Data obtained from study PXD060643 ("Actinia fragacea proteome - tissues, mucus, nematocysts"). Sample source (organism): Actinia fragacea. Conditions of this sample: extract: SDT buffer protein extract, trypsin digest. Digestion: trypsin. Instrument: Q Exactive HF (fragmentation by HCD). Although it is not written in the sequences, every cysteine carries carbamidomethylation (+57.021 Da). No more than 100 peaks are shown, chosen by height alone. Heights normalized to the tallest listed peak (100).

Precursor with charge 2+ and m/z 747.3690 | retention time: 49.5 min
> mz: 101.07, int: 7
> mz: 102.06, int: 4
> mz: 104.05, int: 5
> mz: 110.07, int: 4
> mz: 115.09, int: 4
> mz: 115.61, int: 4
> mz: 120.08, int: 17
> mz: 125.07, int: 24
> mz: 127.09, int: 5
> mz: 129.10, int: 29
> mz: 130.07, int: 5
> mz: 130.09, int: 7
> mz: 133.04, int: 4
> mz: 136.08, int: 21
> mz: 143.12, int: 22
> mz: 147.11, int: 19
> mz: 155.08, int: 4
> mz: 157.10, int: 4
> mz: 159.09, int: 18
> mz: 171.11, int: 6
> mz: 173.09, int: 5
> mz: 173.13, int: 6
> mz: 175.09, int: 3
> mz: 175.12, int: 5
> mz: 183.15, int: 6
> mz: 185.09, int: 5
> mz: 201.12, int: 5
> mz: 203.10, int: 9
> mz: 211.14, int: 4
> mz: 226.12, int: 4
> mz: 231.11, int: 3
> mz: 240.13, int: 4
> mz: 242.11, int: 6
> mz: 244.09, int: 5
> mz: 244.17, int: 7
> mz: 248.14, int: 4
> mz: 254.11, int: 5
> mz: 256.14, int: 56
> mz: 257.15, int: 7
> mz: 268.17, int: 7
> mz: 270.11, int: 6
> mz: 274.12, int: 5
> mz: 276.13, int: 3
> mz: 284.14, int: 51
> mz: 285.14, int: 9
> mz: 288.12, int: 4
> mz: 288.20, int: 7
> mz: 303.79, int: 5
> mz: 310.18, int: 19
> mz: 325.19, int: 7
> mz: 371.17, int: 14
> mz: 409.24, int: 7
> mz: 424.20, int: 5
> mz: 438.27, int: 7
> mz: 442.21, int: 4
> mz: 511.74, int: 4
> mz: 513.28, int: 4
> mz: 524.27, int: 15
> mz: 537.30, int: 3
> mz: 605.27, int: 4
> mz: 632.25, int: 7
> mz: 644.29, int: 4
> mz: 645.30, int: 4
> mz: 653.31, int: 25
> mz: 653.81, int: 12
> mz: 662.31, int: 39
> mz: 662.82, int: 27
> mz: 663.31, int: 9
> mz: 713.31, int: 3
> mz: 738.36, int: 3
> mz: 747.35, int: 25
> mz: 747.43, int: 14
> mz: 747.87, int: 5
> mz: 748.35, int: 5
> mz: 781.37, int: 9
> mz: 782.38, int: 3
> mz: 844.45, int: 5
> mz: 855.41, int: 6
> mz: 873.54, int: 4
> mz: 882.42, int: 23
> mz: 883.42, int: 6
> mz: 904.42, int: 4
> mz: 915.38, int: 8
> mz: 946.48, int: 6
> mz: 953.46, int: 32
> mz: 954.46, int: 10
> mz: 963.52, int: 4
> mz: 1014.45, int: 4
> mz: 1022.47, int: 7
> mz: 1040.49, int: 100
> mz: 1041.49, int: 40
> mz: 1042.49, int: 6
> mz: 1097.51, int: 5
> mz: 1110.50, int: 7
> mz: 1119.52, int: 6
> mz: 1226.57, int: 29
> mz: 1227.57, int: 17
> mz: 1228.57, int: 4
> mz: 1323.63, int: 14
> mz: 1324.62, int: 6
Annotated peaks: imm(Q) 101.07, imm(E) 102.06, y1-H2O 129.10, y1-NH3 130.09, imm(Y) 136.08, a2 143.12, y1 147.11, int. AT-H2O 155.08, imm(W) 159.09, b2 171.11, int. AT 173.09, int. LP-CO 183.15, int. LP 211.14, int. PW-CO 256.14, int. PW-CO iso1 257.15, b3 268.17, int. WS 274.12, int. PW 284.14, int. PW iso1 285.14, y2 310.18, int. PWS 371.17, y3 409.24, int. PWSA 442.21, y9-H2O++ 511.74, y4 524.27, y10-NH3++ 605.27, y5 653.31, y11++ 662.31, y11++ iso1 662.82, y11++ iso2 663.31, precursor-H2O++ 738.36, y6 781.37, y6 iso1 782.38, y7 882.42, y7 iso1 883.42, y8 953.46, y8 iso1 954.46, y9-H2O 1022.47, y9 1040.49, y9 iso1 1041.49, y9 iso2 1042.49, y10 1226.57, y10 iso1 1227.57, y10 iso2 1228.57, y11 1323.63
Best hit: GLPWSATQEDVYK (confidence 99%)
Mods: none
Molecular formula: C68H100N16O22
Calculated monoisotopic mass: 1492.7198 Da
Precursor error: +2.4 ppm
Intensity explained: 69%
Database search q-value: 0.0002
Source protein: Heterogeneous nuclear ribonucleoprotein F-like isoform X1 (LOC116303941, A0A6P8IT77)
Protein positions: 49-61
Order taken from the database: G1-L2